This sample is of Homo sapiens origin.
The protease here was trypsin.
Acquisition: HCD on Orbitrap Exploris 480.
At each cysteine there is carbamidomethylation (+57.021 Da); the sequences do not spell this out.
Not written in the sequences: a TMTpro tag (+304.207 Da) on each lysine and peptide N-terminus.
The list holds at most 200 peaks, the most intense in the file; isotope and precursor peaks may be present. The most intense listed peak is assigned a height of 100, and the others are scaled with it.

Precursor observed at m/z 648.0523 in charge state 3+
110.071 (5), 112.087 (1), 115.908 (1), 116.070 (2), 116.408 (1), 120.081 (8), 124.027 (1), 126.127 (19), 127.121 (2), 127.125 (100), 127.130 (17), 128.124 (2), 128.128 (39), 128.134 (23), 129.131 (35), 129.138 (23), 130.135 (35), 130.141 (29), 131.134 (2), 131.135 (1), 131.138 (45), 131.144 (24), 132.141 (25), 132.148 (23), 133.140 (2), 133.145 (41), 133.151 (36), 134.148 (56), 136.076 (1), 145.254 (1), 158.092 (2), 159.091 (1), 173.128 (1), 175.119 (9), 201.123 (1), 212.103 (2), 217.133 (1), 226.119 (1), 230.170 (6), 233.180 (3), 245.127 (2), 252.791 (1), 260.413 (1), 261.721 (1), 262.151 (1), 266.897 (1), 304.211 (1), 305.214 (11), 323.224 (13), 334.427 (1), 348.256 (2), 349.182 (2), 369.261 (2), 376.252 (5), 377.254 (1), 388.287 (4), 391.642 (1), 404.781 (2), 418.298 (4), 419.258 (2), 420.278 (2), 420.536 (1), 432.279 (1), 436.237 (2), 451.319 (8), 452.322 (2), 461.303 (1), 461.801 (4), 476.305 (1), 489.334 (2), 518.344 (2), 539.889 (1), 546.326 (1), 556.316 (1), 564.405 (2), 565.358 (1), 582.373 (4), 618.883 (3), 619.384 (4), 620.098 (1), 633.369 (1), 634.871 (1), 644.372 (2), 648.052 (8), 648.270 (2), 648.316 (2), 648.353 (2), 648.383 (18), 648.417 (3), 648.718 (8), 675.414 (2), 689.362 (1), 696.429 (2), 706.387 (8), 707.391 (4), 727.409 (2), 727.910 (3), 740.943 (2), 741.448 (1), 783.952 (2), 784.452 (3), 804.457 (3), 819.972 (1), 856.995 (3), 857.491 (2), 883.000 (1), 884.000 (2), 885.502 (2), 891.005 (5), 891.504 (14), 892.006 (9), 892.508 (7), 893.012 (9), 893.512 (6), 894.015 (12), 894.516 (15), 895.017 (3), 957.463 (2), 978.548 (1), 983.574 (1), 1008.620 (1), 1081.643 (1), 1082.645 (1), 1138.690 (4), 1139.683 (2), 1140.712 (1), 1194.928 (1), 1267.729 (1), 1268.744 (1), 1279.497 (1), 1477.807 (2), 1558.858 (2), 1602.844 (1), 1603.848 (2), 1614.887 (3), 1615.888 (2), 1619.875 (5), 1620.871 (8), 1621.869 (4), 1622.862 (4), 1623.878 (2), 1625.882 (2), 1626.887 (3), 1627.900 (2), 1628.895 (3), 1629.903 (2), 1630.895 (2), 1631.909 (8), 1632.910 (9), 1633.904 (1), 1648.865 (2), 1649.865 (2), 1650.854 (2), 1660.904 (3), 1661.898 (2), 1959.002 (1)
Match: ALWEKPFISSR
Certainty: very high
Modifications: only the fixed ones; Elemental formula: C79[13C]14H146N18[15N]4O22; Theoretical neutral mass: 1941.1333 Da; Error: +0.9 ppm; Explained intensity: 68%; From protein: Kallistatin (SERPINA4, P29622); Residues: 217-227; Species: Homo sapiens; Neutral mass: 1941.135 Da
Fragment ions:
112.087	imm(R-NH3)
120.081	imm(F)
126.127	reporter
127.121	reporter
127.125	reporter
127.130	reporter
128.124	reporter
128.128	reporter
128.134	reporter
129.131	reporter
129.138	reporter
130.135	reporter
130.141	reporter
131.134	reporter
131.135	reporter
131.138	reporter
131.144	reporter
132.141	reporter
132.148	reporter
133.140	reporter
133.145	reporter
133.151	reporter
134.148	reporter
158.092	y1-NH3
159.091	imm(W)
175.119	y1
245.127	y2-NH3
262.151	y2
305.214	intact tag
348.256	a1
349.182	y3
376.252	b1
377.254	b1 isotope
489.334	b2
618.883	b5^2+
619.384	b5^2+ isotope
648.052	precursor^3+
675.414	b3
689.362	y6-NH3
706.387	y6
707.391	y6 isotope
727.409	y9^2+
727.910	y9^2+ isotope
740.943	b7^2+
741.448	b7^2+ isotope
783.952	y10^2+
784.452	y10^2+ isotope
804.457	b4
1138.690	y7
1267.729	y8